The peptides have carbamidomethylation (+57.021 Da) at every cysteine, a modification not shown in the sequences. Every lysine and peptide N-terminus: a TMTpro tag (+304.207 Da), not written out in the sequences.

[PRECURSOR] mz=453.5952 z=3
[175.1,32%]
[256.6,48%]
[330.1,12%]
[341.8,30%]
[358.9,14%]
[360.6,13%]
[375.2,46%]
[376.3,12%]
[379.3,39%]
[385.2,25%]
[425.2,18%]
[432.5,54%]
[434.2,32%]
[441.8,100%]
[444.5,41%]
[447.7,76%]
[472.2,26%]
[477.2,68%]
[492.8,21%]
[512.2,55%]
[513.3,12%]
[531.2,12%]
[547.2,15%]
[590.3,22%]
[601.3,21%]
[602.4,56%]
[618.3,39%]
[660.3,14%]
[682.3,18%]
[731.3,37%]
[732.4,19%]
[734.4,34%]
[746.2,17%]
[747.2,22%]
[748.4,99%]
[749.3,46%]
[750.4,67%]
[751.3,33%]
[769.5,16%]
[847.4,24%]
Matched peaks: 175.1 y_1 +R, 375.2 y_3 +SL, 512.2 y_4 +H, 256.6 y_4++, 682.3 y_6 +GL, 341.8 y_6++, 769.5 y_7 +S, 385.2 y_7++, 441.8 y_8++ +L, 477.2 b_2 +GD, 590.3 b_3 +L, 734.4 b_5 +SG, 847.4 b_6 +L, 492.8 b_7++ +H, 358.9 b_5-H2O++, 447.7 parent-H2O+++, 376.3 y_3 iso1, 513.3 y_4 iso1
Sequences that fit:
1) GDLSGLHSLR (99%)
PTMs: only the fixed ones
Molecular formula: C52[13C]7H100N16[15N]2O18
Error: -0.1 ppm
Intensity explained: 47%
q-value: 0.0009
From protein: Xin actin-binding repeat-containing protein 1 (XIRP1, Q702N8)
Position in protein: 936-945
Protein's organism: Homo sapiens
Observed mass: 1357.764 Da
Order taken from the database: G1-D2, S8-L9

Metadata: Material from Homo sapiens was analysed. The peptides result from digestion with trypsin. Spectra were recorded on Orbitrap Fusion Lumos using CID fragmentation. Fragments were measured at unit resolution, so match them within 0.5 m/z.